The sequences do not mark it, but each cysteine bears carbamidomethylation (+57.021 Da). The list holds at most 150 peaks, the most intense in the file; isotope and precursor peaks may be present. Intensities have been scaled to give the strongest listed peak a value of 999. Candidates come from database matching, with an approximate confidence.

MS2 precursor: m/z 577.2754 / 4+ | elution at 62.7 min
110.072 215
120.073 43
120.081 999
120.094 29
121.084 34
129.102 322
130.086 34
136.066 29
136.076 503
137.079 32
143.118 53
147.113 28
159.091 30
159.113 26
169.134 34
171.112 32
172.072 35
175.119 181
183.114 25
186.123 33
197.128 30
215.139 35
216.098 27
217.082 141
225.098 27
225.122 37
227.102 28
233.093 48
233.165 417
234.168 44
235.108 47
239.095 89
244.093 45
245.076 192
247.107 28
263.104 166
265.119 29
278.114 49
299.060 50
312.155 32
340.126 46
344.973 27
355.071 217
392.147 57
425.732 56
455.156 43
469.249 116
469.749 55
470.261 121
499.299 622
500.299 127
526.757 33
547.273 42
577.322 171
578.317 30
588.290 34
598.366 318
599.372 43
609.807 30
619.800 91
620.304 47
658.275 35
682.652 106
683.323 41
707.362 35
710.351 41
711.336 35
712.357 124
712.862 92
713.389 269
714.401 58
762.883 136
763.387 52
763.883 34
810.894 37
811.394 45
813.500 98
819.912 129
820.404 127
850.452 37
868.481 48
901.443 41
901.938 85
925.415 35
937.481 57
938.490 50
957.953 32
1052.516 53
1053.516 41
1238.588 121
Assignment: LFDEYNTGKWDSHDVPINR, 99%
Mods: none; Monoisotopic mass: 2305.0764 Da; Bonds covered: 13 of 18; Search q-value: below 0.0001; Protein's organism: Solanum lycopersicum; Neutral mass: 2305.072 Da
Fragment ions: immonium H = 110.072 | immonium F = 120.081 | immonium F isotope = 121.084 | immonium Y = 136.076 | immonium Y isotope = 137.079 | immonium W = 159.091 | int. VP-CO = 169.134 | y1 = 175.119 | int. GK = 186.123 | int. VP = 197.128 | int. NT = 216.098 | int. DE-CO = 217.082 | int. SH = 225.098 | a2 = 233.165 | a2 isotope = 234.168 | int. FD-CO = 235.108 | int. DE = 245.076 | int. FD = 263.104 | int. YN = 278.114 | int. DVP = 312.155 | int. DSH = 340.126 | int. FDE = 392.147 | y7(2+) = 425.732 | int. DSHD = 455.156 | y8(2+) = 469.249 | y8(2+) isotope = 469.749 | y4 = 499.299 | y4 isotope = 500.299 | y9(2+) = 526.757 | y5 = 598.366 | y5 isotope = 599.372 | y10(2+) = 619.800 | y10(2+) isotope = 620.304 | y17(3+) = 682.652 | b18(3+) = 711.336 | y12(2+) = 712.357 | y12(2+) isotope = 712.862 | y6 = 713.389 | y13(2+) = 762.883 | y13(2+) isotope = 763.387 | y13(2+) 2nd isotope = 763.883 | y14-H2O(2+) = 810.894 | y14-NH3(2+) = 811.394 | y14(2+) = 819.912 | y7 = 850.452 | y15(2+) = 901.443 | y15(2+) isotope = 901.938 | y8 = 937.481 | y8 isotope = 938.490 | y9 = 1052.516 | y9 isotope = 1053.516 | y10 = 1238.588

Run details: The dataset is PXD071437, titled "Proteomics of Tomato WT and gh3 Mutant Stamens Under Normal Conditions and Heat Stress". Material from Solanum lycopersicum was analysed. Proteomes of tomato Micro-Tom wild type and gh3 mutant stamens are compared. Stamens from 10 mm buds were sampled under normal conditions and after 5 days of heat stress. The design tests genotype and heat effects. Sample conditions: strain: Micro-Tom; material: stamens from 10 mm floral buds. Digested with trypsin. The experiment used Q Exactive as its mass spectrometer.